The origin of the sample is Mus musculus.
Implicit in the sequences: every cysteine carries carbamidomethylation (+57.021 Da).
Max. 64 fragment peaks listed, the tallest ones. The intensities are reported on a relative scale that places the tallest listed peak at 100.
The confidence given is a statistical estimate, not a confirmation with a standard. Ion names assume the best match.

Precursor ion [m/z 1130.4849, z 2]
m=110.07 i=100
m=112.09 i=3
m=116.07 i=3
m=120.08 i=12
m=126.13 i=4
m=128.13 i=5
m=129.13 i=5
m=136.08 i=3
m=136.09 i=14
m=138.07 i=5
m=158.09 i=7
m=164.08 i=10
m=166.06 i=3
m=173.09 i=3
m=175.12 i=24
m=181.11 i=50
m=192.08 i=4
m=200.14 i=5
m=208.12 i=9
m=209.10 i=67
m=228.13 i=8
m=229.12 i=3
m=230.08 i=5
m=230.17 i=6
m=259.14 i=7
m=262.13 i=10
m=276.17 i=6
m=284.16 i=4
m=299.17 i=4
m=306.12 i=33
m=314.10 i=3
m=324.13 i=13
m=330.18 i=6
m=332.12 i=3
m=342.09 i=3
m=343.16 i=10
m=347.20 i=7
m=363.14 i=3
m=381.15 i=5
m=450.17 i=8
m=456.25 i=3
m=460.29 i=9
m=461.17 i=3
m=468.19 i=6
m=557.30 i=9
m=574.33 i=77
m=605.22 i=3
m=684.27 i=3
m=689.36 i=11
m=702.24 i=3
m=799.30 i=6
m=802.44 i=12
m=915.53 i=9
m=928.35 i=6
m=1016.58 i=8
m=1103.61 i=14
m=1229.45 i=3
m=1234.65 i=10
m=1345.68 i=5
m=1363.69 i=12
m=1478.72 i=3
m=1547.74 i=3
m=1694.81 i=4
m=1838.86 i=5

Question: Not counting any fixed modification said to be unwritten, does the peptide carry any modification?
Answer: Yes. Present: phosphorylation on S7.

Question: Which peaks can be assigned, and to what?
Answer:
m/z 175.12: y1+
m/z 276.17: y2+
m/z 347.20: y3+
m/z 460.29: y4+
m/z 574.33: y5+
m/z 689.36: y6+
m/z 802.44: y7+
m/z 915.53: y8+
m/z 1016.58: y9+
m/z 1103.61: y10+
m/z 1234.65: y11+
m/z 1363.69: y12+
m/z 1478.72: y13+
m/z 209.10: b2+
m/z 324.13: b3+
m/z 381.15: b4+
m/z 468.19: b5+
m/z 158.09: y1-NH3+
m/z 259.14: y2-NH3+
m/z 330.18: y3-NH3+
m/z 557.30: y5-NH3+
m/z 1345.68: y12-H2O+
m/z 1547.74: y14-H3PO4+
m/z 1694.81: y15-H3PO4+
m/z 1838.86: y17-H3PO4+
m/z 306.12: b3-H2O+
m/z 363.14: b4-H2O+
m/z 450.17: b5-H2O+
m/z 684.27: b7-H3PO4+
m/z 799.30: b8-H3PO4+
m/z 928.35: b9-H3PO4+
m/z 181.11: a2+
m/z 173.09: int. AT
m/z 200.14: int. NL-CO
m/z 228.13: int. NL
m/z 229.12: int. LD
m/z 230.08: int. DN
m/z 299.17: int. NLA
m/z 343.16: int. LDN
m/z 456.25: int. ILDN
m/z 110.07: imm(H)
m/z 112.09: imm(R-NH3)
m/z 120.08: imm(F)

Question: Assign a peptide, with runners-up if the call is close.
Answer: HADGSFS[+79.9663]DEMSTILDNLATR
Probability correct: 95%